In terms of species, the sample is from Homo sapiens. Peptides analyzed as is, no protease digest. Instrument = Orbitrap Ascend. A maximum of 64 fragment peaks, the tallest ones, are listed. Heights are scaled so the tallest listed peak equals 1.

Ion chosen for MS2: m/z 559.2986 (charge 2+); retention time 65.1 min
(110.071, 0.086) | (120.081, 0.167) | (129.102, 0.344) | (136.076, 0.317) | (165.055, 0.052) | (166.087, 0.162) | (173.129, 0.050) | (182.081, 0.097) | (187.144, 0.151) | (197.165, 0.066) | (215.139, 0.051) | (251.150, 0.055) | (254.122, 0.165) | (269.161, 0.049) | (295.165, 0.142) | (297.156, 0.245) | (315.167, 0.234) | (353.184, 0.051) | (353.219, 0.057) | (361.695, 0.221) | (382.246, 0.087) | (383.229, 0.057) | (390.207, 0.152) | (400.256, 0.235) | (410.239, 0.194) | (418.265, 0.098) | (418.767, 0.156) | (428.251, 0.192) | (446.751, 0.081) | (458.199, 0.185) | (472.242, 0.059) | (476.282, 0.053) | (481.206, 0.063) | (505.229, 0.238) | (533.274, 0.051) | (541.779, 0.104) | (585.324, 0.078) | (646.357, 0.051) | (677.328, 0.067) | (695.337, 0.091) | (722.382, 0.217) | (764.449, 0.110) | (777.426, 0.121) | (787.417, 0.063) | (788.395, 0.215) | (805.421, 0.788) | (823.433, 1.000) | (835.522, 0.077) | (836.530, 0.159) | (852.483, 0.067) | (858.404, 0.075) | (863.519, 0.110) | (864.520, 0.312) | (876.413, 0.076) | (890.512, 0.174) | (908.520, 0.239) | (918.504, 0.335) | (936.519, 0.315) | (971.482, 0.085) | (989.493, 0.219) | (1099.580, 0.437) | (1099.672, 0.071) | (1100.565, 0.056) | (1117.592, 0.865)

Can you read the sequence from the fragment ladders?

Taking the precursor at m/z 559.2986 with its charge of 2+, we get a neutral mass of 1116.583 Da.

For the y series, read from the C-terminus and start from water plus a proton (19.018):
y1 182.081: +163.063 = Y
y2 295.165: +113.084 = L/I
y4 533.274: +238.109 = possibly H + T
y5 646.357: +113.083 = L/I
y7 876.413: +230.056 = a gap consistent with D + D
y8 989.493: +113.080 = L/I
Spacing between the final y ion and MH+: 128.10 = K

b series read N-terminus first; origin at a proton (1.007):
b 472.242: +471.235 = a gap of unknown composition
b 585.324: +113.082 = L/I
b 722.382: +137.058 = H
b 823.433: +101.051 = T
b 936.519: +113.086 = L/I
Last b -> MH+ - H2O (whole peptide): 163.06 = Y

These singly charged ions give only part of the sequence: KL[230.056 Da]LHTLY. L = Leu or Ile.

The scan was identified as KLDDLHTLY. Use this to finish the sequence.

230.056: DD, 230.054 by calculation
Its calculated mass is 1116.582 Da, and the precursor gives 1116.583.

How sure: very strong, 99%
Matched peaks:
m/z 823.433: b7
m/z 1117.592: precursor
m/z 805.421: b7-H2O
m/z 918.504: b8-H2O
m/z 136.076: imm Y
m/z 936.519: b8
m/z 908.520: a8
m/z 361.695: b6++
m/z 989.493: y8
m/z 722.382: b6
m/z 295.165: y2
m/z 182.081: y1
m/z 110.071: imm H
m/z 971.482: y8-H2O
m/z 585.324: b5
m/z 876.413: y7
m/z 858.404: y7-H2O
m/z 481.206: DDLH internal
m/z 472.242: b4
m/z 353.184: b6-NH3++
m/z 646.357: y5
m/z 533.274: y4